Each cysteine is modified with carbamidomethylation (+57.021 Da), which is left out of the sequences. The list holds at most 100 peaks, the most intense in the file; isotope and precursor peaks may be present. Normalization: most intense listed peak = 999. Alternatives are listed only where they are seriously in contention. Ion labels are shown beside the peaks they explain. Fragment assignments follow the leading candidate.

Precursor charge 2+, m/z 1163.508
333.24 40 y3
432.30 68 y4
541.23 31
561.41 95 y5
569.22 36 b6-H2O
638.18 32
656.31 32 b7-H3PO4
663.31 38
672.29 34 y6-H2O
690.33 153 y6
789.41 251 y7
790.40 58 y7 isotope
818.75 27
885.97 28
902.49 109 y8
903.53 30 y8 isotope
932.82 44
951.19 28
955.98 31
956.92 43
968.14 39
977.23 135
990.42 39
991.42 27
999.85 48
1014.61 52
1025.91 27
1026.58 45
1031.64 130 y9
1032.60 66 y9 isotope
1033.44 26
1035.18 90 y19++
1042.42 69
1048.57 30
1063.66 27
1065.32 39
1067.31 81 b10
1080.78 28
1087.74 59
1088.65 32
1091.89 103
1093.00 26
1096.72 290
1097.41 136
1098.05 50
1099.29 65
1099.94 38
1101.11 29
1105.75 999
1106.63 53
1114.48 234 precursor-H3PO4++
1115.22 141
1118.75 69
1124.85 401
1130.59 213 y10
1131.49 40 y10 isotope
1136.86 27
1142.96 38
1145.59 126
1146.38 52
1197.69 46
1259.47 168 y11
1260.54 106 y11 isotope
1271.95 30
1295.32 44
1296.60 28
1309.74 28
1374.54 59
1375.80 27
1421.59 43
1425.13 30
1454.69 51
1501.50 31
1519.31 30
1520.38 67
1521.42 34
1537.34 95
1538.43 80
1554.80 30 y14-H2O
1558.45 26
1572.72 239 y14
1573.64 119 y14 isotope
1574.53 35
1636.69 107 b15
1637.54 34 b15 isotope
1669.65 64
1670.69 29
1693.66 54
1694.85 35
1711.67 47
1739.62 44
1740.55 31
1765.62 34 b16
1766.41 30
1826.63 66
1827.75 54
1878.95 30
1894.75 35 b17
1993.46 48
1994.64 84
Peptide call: WAAGNSS[Phospho]PTDEVEIVEEVGEK (good); WAAGNS[Phospho]SPTDEVEIVEEVGEK (speculative)
Same sequence; the site is what is uncertain.
Chemical formula: C96H149N24O41P; Precursor neutral mass: 2325.001 Da

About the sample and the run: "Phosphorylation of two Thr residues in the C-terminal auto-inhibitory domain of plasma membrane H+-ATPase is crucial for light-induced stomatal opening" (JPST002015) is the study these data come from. The sample is from Arabidopsis thaliana. The study asks how blue light activates the plasma membrane H+-ATPase in Arabidopsis guard cells. Guard cell protoplasts pre-illuminated with red light were given a blue light pulse and sampled before and at timepoints after the pulse for phosphoproteome analysis. Site-directed mutants of AHA1 phosphosites were used to test function. Experimental condition: material: guard cell protoplasts; extract: phosphopeptides (HAMMOC enrichment). The digest was prepared with trypsin. Acquisition instrument: LTQ Orbitrap. Fragment m/z values are accurate only to about 0.5.